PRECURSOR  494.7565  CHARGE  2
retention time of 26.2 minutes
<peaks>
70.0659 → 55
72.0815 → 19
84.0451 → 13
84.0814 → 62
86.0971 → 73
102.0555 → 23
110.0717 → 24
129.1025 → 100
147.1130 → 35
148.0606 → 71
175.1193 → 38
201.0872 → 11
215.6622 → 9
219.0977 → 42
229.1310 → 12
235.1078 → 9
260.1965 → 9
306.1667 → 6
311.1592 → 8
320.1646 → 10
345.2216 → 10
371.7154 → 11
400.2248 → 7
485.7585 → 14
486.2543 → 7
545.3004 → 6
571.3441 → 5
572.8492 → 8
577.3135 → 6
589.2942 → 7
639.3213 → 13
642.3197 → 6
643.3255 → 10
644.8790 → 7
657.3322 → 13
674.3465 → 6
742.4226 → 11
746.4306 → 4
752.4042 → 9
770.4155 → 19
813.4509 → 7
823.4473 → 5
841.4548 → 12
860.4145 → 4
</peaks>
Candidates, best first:
1. EAVRNSLAE | fairly high, 95%
Mods: none; Chemical formula: C40H69N13O16; Theoretical neutral mass: 987.4985 Da; Explained intensity: 41%; Backbone bonds with an ion: 4 of 8; Protein match: TRIO and F-actin-binding protein (Triobp, Q99KW3); Species: Mus musculus; Stretches of unproven order: E1-A2, V3-S6
Identified fragments: 72.08 V immonium; 84.05 E-H2O immonium; 86.10 L/I immonium; 102.06 a1; 148.06 y1; 201.09 b2; 219.10 y2; 320.16 b6-H2O++; 639.32 b6-H2O; 657.33 b6; 742.42 a7; 752.40 b7-H2O; 770.42 b7; 823.45 b8-H2O; 841.45 b8

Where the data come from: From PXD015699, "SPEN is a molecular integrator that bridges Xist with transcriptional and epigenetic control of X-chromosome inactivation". Taxonomy: Mus musculus. Experimental condition: material: nuclear extract; extract: GFP-trap immunoprecipitate. Protein cleavage by trypsin. Fragmentation: HCD; instrument: Q Exactive HF-X.